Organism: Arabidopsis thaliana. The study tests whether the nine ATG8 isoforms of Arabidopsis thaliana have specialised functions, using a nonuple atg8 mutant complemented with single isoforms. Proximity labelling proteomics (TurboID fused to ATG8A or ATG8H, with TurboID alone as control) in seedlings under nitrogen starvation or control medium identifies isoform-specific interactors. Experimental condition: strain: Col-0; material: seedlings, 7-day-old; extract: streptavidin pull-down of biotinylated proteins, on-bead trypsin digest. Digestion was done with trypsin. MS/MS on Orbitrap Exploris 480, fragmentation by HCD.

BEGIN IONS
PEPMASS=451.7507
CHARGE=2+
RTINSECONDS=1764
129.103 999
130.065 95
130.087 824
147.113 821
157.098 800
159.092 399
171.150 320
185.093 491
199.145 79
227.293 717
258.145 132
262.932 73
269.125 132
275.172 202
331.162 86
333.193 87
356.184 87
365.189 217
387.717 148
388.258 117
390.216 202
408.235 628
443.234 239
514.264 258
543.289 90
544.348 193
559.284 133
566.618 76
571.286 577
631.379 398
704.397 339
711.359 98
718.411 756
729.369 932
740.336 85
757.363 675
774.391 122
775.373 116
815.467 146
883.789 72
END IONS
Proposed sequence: SPSSGVLQK
Match confidence: 99%
Mods: none
Molecular formula: C38H67N11O14
Precursor mass error: -0.1 ppm
Matched intensity: 53%
Backbone bonds with an ion: 7 of 8
Order not shown by the fragments: G5-V6
Ion assignments: y1-H2O at 129.103, y1-NH3 at 130.087, y1 at 147.113, a2 at 157.098, y7 at 718.411, y8^2 at 408.235, b2 at 185.093, y6 at 631.379, precursor-NH3^2 at 443.234, y2 at 275.172, y5 at 544.348, y8 at 815.467, y2-NH3 at 258.145, y3 at 388.258, internal SSGV at 331.162